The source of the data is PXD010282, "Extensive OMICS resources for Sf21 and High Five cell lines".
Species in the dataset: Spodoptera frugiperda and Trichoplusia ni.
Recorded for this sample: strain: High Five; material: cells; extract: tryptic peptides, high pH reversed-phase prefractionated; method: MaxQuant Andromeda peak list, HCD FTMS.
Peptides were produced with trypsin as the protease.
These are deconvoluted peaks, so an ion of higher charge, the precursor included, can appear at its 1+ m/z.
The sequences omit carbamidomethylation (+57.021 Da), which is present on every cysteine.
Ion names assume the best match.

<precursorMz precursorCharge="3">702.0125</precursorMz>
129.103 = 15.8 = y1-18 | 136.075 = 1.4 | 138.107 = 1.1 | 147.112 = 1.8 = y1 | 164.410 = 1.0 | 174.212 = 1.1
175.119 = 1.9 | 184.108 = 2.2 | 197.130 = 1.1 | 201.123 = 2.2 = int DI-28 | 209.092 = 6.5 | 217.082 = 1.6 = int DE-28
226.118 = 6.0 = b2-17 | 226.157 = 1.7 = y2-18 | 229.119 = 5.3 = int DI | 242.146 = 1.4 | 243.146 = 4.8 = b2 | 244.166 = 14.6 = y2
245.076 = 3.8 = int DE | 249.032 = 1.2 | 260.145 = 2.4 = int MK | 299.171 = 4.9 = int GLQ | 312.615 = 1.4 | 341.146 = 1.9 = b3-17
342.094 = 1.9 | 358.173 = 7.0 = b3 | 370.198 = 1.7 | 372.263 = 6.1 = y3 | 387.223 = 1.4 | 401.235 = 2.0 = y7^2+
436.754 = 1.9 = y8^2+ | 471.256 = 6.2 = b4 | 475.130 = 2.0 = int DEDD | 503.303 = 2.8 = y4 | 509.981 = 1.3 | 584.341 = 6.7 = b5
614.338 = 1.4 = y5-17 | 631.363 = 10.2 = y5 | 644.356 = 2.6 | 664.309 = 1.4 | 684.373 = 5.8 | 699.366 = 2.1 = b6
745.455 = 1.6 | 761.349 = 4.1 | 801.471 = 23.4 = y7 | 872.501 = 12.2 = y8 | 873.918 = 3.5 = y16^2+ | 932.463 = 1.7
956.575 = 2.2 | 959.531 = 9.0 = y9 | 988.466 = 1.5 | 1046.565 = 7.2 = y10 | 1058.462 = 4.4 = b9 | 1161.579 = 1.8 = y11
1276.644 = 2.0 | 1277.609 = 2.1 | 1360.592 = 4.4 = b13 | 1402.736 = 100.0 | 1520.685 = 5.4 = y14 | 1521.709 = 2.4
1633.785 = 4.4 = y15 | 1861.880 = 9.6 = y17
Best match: NKDIIDEDDSSAGLQMKPK (95%)
Modified residues: none; Monoisotopic mass: 2103.0154 Da; Precursor mass error: +0.1 ppm; Intensity explained: 57%; Bonds covered: 16 of 18; Source protein: Chromodomain-helicase-DNA-binding protein Mi-2 homolog isoform X1 (LOC113504594, A0A7E5WPT3); Species: Trichoplusia ni; Order not fixed by the main ion series: N1-K2, E7-D8